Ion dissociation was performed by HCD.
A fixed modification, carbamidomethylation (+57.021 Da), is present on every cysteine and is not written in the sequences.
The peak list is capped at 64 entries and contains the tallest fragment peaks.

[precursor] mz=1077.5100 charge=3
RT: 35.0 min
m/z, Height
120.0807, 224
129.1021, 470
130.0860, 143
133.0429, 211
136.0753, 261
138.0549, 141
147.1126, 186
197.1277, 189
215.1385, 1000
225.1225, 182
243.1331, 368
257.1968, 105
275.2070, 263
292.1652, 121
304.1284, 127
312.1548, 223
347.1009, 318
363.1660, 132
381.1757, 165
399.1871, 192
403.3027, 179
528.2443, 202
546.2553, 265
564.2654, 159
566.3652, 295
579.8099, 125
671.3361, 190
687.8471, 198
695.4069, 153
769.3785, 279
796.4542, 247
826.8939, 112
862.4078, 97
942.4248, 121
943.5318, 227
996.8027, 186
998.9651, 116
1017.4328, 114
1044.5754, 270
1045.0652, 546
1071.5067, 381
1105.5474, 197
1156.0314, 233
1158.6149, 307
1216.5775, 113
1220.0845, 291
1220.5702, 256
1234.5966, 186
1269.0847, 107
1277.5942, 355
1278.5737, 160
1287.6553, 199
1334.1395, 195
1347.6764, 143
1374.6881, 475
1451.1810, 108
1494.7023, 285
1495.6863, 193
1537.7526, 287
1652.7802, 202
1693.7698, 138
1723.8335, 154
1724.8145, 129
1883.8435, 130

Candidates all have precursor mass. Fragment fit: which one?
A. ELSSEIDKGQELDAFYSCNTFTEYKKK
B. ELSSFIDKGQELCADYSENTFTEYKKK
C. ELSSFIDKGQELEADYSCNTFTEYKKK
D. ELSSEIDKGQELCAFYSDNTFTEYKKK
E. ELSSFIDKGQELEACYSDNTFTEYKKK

B. Count the b and y ions that match: 14 for A, 33 for B, 24 for C, 14 for D and 24 for E.

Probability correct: 99%
Explained peaks: imm F = 120.08, y1-H2O = 129.10, y1-NH3 = 130.09, imm C(cam) = 133.04, imm Y = 136.08, y1 = 147.11, a2 = 215.14, b2-H2O = 225.12, b2 = 243.13, y2-H2O = 257.20, y2 = 275.21, int(YK) = 292.17, b3-H2O = 312.15, int(CAD) = 347.10, int(NTF) = 363.17, b4-H2O = 399.19, y3 = 403.30, b5-H2O = 546.26, b5 = 564.27, y4 = 566.37, y9²⁺ = 579.81, y11²⁺ = 687.85, y5 = 695.41, y12²⁺ = 769.38, y6 = 796.45, y13²⁺ = 826.89, y14²⁺ = 862.41, y15²⁺ = 942.42, y7 = 943.53, y25³⁺ = 996.80, y16²⁺ = 998.97, y8 = 1044.58, p-H2O³⁺ = 1071.51, b10 = 1105.55, y19²⁺ = 1156.03, y9 = 1158.61, b11-H2O = 1216.58, y20²⁺ = 1220.08, b11 = 1234.60, y21-NH3²⁺ = 1269.08, y21²⁺ = 1277.59, y10 = 1287.66, y22²⁺ = 1334.14, b12 = 1347.68, y11 = 1374.69, y24²⁺ = 1451.18, y25²⁺ = 1494.70, y12 = 1537.75, y13 = 1652.78, b15 = 1693.77, y15 = 1883.84